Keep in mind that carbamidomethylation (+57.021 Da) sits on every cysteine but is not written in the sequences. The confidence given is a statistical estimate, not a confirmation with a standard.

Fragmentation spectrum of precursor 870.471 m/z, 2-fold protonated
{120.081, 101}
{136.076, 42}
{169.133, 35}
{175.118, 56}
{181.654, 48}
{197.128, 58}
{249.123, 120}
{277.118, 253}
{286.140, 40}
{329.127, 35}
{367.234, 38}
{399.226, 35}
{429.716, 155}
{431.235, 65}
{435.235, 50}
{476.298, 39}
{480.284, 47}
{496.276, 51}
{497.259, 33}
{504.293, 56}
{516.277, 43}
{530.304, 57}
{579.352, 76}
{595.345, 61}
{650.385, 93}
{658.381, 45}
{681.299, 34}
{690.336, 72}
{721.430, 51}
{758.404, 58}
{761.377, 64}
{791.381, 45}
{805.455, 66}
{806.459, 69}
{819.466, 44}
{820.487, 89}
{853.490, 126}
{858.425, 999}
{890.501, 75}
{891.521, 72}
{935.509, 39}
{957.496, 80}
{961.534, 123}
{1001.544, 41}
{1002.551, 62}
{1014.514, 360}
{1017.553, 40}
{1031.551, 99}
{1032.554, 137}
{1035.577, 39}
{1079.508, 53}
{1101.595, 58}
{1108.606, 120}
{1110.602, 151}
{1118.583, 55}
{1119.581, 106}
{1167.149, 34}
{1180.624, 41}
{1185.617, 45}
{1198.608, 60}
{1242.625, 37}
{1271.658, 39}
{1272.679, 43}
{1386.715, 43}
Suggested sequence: LGLANYFAAATVLPYR
Match probability: 85%
Modifications: none; Elemental formula: C83H126N20O21; Monoisotopic mass: 1738.9406 Da; Explained intensity: 14%; Bond coverage: 7 of 15; Protein: HTH-type transcriptional regulator RamB (ramB, P9WMI1); Position in protein: 263-278; Protein's organism: Mycobacterium tuberculosis; Measured neutral mass: 1738.927 Da; Residues whose order the peaks leave open: L1-N5, A10-L13, P14-Y15
Fragment annotation:
175.118  y1
435.235  y3
819.466  y7
890.501  y8
961.534  y9
1108.606  y10
1271.658  y11
530.304  y4-H2O
761.377  b7-H2O
120.081  imm. F
136.076  imm. Y

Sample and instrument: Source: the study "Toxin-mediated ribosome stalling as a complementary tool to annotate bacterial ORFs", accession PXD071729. Organism(s): Mycobacterium tuberculosis H37Rv. Proteins were cut into peptides with trypsin. Instrument | Orbitrap Eclipse.